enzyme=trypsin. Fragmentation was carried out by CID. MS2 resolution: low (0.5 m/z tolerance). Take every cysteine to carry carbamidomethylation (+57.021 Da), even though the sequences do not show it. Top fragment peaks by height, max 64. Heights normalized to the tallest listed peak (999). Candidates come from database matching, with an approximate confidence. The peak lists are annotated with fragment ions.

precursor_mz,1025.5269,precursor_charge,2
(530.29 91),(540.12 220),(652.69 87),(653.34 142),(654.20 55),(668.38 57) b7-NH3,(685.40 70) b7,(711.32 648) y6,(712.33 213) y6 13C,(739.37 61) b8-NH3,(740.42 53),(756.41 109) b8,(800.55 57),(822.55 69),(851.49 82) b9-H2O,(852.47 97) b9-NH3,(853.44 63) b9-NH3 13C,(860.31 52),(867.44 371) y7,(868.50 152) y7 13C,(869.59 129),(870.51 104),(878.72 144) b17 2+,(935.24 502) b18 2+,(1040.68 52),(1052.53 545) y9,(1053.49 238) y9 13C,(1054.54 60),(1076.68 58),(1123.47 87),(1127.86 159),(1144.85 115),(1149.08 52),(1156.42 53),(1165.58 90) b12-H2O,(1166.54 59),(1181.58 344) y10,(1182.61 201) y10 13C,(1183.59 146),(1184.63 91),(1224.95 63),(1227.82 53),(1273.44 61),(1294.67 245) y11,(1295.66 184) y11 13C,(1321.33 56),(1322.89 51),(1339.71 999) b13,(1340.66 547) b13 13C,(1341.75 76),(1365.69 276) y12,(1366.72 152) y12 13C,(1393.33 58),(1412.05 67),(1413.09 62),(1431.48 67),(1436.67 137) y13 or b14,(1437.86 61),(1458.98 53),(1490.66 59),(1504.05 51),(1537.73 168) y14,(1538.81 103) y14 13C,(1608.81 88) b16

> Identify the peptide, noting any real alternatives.
ALDNVTAALEGQRPGDFLY (prob. 90%)

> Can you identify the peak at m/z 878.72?
mz=878.72; ion=b17 2+; description=the first 17 residues (ALDNVTAALEGQRPGDF), charge 2+

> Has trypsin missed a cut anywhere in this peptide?
Missed cleavages: none.

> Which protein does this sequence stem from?
Hxdroxypyruvate reductase (Bd3195, Q6MIG3, Bdellovibrio bacteriovorus), residues 301 to 319.